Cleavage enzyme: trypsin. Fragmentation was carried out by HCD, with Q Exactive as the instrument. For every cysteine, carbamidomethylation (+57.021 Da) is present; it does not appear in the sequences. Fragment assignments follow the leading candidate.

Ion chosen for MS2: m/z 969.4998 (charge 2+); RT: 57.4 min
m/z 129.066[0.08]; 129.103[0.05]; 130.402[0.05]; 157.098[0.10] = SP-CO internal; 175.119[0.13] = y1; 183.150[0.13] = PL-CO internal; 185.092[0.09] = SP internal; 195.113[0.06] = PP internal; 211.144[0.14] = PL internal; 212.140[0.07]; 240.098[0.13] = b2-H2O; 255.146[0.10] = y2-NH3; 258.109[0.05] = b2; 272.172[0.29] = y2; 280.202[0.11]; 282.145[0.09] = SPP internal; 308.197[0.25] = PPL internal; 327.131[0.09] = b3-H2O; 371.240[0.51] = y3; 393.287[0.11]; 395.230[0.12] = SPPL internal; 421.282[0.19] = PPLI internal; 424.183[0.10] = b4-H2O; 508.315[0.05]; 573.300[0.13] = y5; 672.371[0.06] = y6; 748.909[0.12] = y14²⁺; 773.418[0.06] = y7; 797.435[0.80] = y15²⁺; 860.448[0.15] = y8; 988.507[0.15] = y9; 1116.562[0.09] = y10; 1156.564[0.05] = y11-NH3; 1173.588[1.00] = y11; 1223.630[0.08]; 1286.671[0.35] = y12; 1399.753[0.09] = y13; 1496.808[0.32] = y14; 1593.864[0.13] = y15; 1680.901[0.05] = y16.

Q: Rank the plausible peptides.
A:
1. EQSPPLIGQQSTVSDVPR [0.99]

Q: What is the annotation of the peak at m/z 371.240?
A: mz=371.240; ion=y3; description=the last 3 residues (VPR), charge 1+

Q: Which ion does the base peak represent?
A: That peak, m/z 1173.588, is y11: the last 11 residues (GQQSTVSDVPR), charge 1+.